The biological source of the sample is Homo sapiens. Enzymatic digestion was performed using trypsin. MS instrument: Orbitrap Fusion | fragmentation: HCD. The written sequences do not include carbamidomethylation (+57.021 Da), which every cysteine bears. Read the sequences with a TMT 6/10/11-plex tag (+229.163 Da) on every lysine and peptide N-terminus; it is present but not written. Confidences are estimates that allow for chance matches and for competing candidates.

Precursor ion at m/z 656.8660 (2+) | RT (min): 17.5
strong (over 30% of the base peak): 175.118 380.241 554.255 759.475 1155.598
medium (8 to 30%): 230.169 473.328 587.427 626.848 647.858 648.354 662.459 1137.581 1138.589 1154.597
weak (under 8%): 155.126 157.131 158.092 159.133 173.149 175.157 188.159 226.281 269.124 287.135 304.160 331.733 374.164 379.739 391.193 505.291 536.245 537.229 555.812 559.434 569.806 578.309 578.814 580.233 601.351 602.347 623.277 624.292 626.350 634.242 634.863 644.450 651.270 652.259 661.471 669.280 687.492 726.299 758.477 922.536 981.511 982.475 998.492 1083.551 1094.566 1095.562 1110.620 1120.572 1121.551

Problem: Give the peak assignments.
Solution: 175.12 -> y1 +R; 304.16 -> y2 +E; 391.19 -> y3 +S; 554.26 -> y4 +Y; 669.28 -> y5 +N[Deamidated]; 726.30 -> y6 +G; 587.43 -> b1 +K; 644.45 -> b2 +G; 759.48 -> b3 +N[Deamidated]; 922.54 -> b4 +Y; 505.29 -> b5^2 +S; 569.81 -> b6^2 +E; 158.09 -> y1-NH3; 287.14 -> y2-NH3; 374.16 -> y3-NH3; 536.25 -> y4-H2O; 537.23 -> y4-NH3; 651.27 -> y5-H2O; 652.26 -> y5-NH3; 559.43 -> a1; 647.86 -> precursor-H2O^2; 648.35 -> precursor-NH3^2; 230.17 -> intact tag

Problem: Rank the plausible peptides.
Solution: KGN[Deamidated]YSER
ID confidence: very high
Alternatives: none close

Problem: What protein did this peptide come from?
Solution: Histone H2A type 1-B/E (H2AC4, P04908), residues 37 to 43 (other genes whose proteins hold it: 2).